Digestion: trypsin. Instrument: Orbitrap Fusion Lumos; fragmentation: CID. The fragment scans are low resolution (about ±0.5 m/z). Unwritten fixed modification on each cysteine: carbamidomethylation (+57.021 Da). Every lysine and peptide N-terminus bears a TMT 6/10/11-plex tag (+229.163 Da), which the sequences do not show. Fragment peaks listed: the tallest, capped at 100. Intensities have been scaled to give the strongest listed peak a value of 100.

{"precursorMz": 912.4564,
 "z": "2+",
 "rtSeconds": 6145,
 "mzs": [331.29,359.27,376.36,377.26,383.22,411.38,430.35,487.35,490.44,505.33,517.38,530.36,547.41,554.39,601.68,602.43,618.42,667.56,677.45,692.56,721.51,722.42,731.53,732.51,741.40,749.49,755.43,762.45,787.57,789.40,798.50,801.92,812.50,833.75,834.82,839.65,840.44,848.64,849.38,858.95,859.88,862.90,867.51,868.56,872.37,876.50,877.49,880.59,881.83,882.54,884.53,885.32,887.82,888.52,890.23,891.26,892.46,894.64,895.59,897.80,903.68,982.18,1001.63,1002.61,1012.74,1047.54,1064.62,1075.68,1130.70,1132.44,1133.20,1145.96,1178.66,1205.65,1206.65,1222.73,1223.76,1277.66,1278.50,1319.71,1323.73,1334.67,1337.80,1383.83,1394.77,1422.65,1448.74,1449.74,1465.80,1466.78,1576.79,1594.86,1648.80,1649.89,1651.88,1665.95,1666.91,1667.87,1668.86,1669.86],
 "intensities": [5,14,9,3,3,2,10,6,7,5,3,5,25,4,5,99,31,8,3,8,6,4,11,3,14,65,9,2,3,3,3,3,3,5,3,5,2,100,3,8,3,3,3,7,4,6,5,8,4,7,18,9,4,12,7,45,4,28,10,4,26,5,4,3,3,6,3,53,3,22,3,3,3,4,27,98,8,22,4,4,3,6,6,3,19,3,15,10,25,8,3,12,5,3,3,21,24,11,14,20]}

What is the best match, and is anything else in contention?
EAGDFYYMAGNK (0.99)

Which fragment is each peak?
331.29 = a1 | 359.27 = b1 | 376.36 = y1 | 377.26 = y1 iso1 | 430.35 = b2 | 487.35 = b3 | 490.44 = y2 | 547.41 = y3 | 602.43 = b4 | 618.42 = y4 | 721.51 = a5 | 731.53 = y5-H2O or b5-H2O | 749.49 = y5 or b5 | 884.53 = a6 | 894.64 = b6-H2O or y6-H2O | 903.68 = parent-H2O^2 | 1075.68 = y7 | 1178.66 = a8 | 1205.65 = y8-NH3 | 1206.65 = b8 | 1222.73 = y8 | 1223.76 = y8 iso1 | 1277.66 = b9 | 1278.50 = b9 iso1 | 1319.71 = y9-H2O | 1334.67 = b10 | 1337.80 = y9 | 1394.77 = y10 | 1448.74 = b11 | 1449.74 = b11 iso1 | 1465.80 = y11 | 1466.78 = y11 iso1

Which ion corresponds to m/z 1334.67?
The identity of the m/z 1334.67 peak is b10: the first 10 residues (EAGDFYYMAG), charge 1+.